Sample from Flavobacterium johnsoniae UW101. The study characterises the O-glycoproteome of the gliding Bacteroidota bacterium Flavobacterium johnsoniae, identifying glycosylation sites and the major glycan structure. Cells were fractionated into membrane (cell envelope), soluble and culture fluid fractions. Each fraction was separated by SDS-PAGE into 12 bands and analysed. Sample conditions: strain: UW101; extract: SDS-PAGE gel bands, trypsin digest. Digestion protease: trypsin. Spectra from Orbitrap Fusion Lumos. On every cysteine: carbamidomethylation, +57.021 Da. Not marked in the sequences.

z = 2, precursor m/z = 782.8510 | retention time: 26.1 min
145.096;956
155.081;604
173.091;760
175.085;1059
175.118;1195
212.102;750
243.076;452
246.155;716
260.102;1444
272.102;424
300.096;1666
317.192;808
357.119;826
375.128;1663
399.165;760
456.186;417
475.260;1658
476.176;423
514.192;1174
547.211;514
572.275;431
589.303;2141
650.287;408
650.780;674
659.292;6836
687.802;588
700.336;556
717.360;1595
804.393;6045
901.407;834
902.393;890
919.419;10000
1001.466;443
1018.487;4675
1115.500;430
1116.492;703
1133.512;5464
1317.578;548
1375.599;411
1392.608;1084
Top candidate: ATGW(+15.99)DVDSQNGTAAR - 0.75
Measured neutral mass: 1563.687 Da
Matched peaks:
* 145.096 = a2
* 155.081 = b2-H2O
* 173.091 = b2
* 175.118 = y1
* 212.102 = b3-H2O
* 246.155 = y2
* 260.102 = GW(+15.99) internal
* 317.192 = y3
* 375.128 = GW(+15.99)D internal
* 475.260 = y5
* 476.176 = TGW(+15.99)D internal
* 547.211 = b5
* 572.275 = y6-NH3
* 589.303 = y6
* 659.292 = y12-H2O(2+)
* 687.802 = y13-H2O(2+)
* 700.336 = y7-NH3
* 717.360 = y7
* 804.393 = y8
* 901.407 = y9-H2O
* 902.393 = y9-NH3
* 919.419 = y9
* 1001.466 = y10-NH3
* 1018.487 = y10
* 1115.500 = y11-H2O
* 1116.492 = y11-NH3
* 1133.512 = y11
* 1317.578 = y12-H2O
* 1392.608 = y13